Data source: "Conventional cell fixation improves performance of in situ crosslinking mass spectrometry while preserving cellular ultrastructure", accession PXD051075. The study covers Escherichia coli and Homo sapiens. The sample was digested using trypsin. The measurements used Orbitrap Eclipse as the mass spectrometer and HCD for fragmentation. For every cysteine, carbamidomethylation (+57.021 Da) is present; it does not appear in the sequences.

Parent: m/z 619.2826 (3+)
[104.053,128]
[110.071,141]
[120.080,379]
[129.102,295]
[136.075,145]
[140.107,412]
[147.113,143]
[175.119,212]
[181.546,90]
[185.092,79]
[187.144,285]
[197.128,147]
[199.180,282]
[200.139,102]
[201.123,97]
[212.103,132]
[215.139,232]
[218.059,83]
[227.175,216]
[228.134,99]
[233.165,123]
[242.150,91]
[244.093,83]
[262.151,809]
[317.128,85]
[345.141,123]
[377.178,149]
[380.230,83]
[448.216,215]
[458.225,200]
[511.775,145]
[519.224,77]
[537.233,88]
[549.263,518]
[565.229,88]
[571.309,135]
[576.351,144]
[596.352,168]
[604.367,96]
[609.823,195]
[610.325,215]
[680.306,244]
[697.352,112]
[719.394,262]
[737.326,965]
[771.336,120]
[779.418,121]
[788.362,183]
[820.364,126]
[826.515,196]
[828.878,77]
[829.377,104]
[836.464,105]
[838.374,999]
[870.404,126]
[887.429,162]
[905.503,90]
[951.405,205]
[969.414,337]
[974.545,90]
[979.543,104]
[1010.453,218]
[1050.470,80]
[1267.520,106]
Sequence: ITENIGCVMTGMTADSR
Estimated probability: 0.99
Intensity explained: 59%
Bonds covered: 13 of 16
From protein: Proteasome subunit alpha type-6 (PSMA6, P60900)
Protein positions: 72-88
Organism: Homo sapiens
Observed mass: 1854.826 Da
Fragment annotation: 104.053 is imm. M; 175.119 is y1; 187.144 is a2; 197.128 is b2-H2O; 200.139 is internal NI-CO; 215.139 is b2; 218.059 is internal GC; 228.134 is internal NI; 244.093 is internal EN; 262.151 is y2; 317.128 is internal GCV; 345.141 is internal TEN; 377.178 is y3; 448.216 is y4; 458.225 is b4; 549.263 is y5; 571.309 is b5; 610.325 is b6-H2O; 680.306 is y6; 737.326 is y7; 771.336 is b7-NH3; 788.362 is b7; 820.364 is y8-H2O; 838.374 is y8; 870.404 is b8-NH3; 887.429 is b8; 951.405 is y9-H2O; 969.414 is y9; 1050.470 is y10-H2O; 1267.520 is y12-H2O